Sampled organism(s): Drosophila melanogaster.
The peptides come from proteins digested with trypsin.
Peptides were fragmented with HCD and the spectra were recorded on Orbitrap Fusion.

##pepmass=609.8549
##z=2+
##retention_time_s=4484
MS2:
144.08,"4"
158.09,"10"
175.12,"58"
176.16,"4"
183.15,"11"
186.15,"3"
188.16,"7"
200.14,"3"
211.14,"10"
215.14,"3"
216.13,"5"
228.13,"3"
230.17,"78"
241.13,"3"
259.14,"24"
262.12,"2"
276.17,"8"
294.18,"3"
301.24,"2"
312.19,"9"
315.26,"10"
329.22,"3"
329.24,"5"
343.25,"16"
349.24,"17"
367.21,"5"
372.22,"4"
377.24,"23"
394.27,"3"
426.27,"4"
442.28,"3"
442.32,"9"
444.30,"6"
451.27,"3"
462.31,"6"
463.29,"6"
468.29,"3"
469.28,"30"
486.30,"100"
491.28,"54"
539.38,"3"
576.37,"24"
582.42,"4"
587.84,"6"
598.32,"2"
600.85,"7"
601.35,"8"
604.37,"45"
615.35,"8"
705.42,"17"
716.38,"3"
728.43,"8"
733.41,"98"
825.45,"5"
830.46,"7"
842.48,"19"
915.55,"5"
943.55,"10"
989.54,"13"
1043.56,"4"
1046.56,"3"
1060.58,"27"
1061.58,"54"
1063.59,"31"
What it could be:
1) [TMT6plex]-FNIEPLTR, probability 99%
PTMs: a TMT 6/10/11-plex tag on the N-terminus
Calculated mass: 1217.6971 Da
Error: -1.5 ppm
Share of listed intensity explained: 74%
Bond coverage: 7 of 7
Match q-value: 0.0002
Matched peaks:
y1-NH3	158.09
y1	175.12
int. PL-CO	183.15
int. NI-CO	200.14
int. PL	211.14
int. LT	215.14
int. NI	228.13
cleaved tag	230.17
y2-NH3	259.14
y2	276.17
int. PLT-H2O	294.18
int. PLT	312.19
a1	349.24
y3-NH3	372.22
b1	377.24
a2	463.29
y4-H2O	468.29
y4-NH3	469.28
y4	486.30
b2	491.28
a3	576.37
y5-NH3	598.32
prec-H2O^2	600.85
prec-NH3^2	601.35
b3	604.37
y5	615.35
a4	705.42
b4-NH3	716.38
y6	728.43
b4	733.41
y7-NH3	825.45
b5	830.46
y7	842.48
a6	915.55
b6	943.55